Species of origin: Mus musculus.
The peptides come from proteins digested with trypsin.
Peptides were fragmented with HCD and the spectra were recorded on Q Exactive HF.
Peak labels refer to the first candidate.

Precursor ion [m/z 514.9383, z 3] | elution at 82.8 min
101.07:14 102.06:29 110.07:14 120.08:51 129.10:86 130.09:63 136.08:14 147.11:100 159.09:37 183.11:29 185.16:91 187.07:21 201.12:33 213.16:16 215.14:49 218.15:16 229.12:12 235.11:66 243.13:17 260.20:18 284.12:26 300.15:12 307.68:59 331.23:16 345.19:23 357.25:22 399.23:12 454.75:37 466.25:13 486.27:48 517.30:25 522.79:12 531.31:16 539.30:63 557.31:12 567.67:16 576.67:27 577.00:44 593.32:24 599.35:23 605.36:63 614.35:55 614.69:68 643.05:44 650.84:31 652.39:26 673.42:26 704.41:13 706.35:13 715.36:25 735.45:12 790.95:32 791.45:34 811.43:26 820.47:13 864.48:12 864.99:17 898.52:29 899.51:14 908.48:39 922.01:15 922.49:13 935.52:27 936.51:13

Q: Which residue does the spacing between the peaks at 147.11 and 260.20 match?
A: Gap 113.09: leucine or isoleucine (L/I), residue mass 113.08.

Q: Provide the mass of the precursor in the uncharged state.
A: 1541.793 Da, which is the difference m/z − 1.00728 multiplied by 3.

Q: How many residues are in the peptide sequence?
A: 12 residues in total.

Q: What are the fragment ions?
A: 102.06 is E immonium; 120.08 is F immonium; 129.10 is y1-H2O; 130.09 is y1-NH3; 136.08 is Y immonium; 147.11 is y1; 159.09 is W immonium; 215.14 is a2; 243.13 is b2; 260.20 is y2; 331.23 is y3; 593.32 is y9++; 650.84 is y10++; 706.35 is y11-H2O++; 715.36 is y11++; 735.45 is y6; 898.52 is y7

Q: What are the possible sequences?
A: {"LEDTWYTRFALK": "near certain, 99%"}
Further peaks fit a co-eluting peptide: VIDFGFARLKPPDNQPLK (4+), giving 213.16 is b2; 357.25 is y3; 599.35 is y5; 811.43 is y7; 908.48 is y8